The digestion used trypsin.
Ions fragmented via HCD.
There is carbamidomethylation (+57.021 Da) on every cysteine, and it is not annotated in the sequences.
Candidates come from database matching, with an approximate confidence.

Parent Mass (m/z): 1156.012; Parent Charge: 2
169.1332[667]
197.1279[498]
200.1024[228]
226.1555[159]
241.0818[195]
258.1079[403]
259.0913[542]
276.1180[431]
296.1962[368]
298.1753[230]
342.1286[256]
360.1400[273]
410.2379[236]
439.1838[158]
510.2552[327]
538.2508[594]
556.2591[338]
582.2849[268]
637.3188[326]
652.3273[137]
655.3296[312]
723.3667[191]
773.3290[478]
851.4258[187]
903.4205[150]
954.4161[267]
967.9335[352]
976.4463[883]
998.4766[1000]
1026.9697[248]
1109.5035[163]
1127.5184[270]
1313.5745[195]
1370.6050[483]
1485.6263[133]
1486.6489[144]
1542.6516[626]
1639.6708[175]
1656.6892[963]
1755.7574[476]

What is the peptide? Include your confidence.
EETPVVNGDGGEEPKPEEAAQE
Estimated probability: 0.99

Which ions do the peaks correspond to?
y2 = 276.1180, y7 = 773.3290, y9 = 998.4766, y10 = 1127.5184, y13 = 1370.6050, y14 = 1485.6263, y15 = 1542.6516, y16 = 1656.6892, y17 = 1755.7574, y19 2+ = 976.4463, y20 2+ = 1026.9697, b2 = 259.0913, b3 = 360.1400, b5 = 556.2591, b6 = 655.3296, y2-H2O = 258.1079, y10-H2O = 1109.5035, y16-NH3 = 1639.6708, y19-NH3 2+ = 967.9335, b2-H2O = 241.0818, b3-H2O = 342.1286, b4-H2O = 439.1838, b5-H2O = 538.2508, b6-H2O = 637.3188, int. PV-CO = 169.1332, int. PV = 197.1279, int. AQ = 200.1024, int. PK = 226.1555, int. PVV = 296.1962, int. TPV = 298.1753, int. PVVN = 410.2379, int. PVVNGD = 582.2849, int. PKPEEA = 652.3273

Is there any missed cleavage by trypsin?
Zero missed sites.

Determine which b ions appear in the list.
b2, b3, b5 and b6.

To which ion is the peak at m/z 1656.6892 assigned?
m/z 1656.6892 represents y16, namely the last 16 residues (NGDGGEEPKPEEAAQE), charge 1+.